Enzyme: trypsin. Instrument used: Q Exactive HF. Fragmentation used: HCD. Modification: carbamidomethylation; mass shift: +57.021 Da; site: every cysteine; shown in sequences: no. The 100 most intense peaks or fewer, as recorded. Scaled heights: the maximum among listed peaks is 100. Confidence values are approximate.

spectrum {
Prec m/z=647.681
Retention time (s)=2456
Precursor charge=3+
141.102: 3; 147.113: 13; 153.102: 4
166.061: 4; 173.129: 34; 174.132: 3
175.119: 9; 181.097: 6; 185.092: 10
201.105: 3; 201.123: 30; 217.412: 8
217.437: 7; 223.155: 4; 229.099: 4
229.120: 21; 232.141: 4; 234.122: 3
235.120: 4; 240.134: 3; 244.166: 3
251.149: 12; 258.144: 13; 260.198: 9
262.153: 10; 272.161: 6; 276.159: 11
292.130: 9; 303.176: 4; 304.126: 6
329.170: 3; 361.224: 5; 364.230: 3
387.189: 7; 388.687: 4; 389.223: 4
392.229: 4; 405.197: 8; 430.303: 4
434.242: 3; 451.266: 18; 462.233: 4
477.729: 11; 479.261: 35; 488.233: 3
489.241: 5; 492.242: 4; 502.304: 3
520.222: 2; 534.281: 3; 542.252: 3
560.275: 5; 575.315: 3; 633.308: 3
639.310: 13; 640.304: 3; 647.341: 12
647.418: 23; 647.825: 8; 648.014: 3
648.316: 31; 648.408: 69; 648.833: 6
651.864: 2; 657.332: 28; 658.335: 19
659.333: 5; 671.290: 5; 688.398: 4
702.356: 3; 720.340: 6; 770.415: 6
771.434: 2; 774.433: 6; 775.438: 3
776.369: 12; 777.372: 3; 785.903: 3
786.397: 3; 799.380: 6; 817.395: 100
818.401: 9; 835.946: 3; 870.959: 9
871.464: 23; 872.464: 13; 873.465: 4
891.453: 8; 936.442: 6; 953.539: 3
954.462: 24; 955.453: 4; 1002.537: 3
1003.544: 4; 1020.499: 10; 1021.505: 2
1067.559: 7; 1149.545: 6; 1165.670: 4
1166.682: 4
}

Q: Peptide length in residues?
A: 17 residues in total.

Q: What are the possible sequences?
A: SIAVTRPNNLVHFTESR 0.99

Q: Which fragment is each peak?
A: a2 = 173.129; b2 = 201.123; y11++ = 657.332; y5 = 639.310; y6 = 776.369; y2 = 262.153; y1 = 175.119; y15++ = 870.959; b3 = 272.161; b11 = 1165.670; y4 = 492.242; b11 isotope = 1166.682; y6++ = 388.687; a3 = 244.166; y13++ = 785.903; y6 isotope = 777.372; a2 isotope = 174.132; b12++ = 651.864